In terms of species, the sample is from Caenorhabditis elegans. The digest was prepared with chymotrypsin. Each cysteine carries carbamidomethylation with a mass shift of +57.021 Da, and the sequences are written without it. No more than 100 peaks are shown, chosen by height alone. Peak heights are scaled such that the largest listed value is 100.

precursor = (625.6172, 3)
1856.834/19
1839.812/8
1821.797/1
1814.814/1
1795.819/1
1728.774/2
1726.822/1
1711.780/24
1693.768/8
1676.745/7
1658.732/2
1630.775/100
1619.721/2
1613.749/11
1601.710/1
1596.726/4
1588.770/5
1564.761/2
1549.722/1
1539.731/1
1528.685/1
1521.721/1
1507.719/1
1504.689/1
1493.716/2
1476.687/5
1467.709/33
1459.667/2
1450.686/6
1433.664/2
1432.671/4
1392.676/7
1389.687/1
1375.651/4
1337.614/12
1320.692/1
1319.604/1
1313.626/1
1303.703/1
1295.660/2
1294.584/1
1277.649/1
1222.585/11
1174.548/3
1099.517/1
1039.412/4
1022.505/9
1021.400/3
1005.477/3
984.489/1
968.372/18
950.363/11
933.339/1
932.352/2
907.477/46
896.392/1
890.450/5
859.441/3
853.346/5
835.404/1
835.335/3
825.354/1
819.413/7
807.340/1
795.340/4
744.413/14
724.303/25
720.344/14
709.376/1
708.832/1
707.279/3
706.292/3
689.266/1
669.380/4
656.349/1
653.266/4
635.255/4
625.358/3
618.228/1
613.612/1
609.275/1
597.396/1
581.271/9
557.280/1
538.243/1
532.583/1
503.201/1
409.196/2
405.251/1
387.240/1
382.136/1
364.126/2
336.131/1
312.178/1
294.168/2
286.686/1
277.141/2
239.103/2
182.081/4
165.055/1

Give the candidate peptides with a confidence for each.
EDHRDAEDAVRARDGY (0.99)

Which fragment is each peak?
| m/z | ion |
|---|---|
| 182.081 | y1 |
| 239.103 | y2 |
| 294.168 | int HR |
| 364.126 | b3-H2O |
| 382.136 | b3 |
| 409.196 | int DHR |
| 538.243 | b4 |
| 581.271 | y5 |
| 635.255 | b5-H2O |
| 653.266 | b5 |
| 706.292 | b6-H2O |
| 707.279 | b6-NH3 |
| 720.344 | y6-NH3 |
| 724.303 | b6 |
| 819.413 | y7-NH3 |
| 825.354 | a7 |
| 835.335 | b7-H2O |
| 853.346 | b7 |
| 890.450 | y8-NH3 |
| 907.477 | y8 |
| 950.363 | b8-H2O |
| 968.372 | b8 |
| 1005.477 | y9-NH3 |
| 1021.400 | b9-H2O |
| 1022.505 | y9 |
| 1039.412 | b9 |
| 1222.585 | y11 |
| 1294.584 | b11 |
| 1319.604 | y12-H2O |
| 1337.614 | y12 |
| 1476.687 | y13-NH3 |
| 1493.716 | y13 |
| 1504.689 | b13-NH3 |
| 1521.721 | b13 |
| 1613.749 | y14-NH3 |
| 1619.721 | b14-NH3 |
| 1630.775 | y14 |
| 1676.745 | b15-NH3 |
| 1693.768 | b15 |
| 1728.774 | y15-NH3 |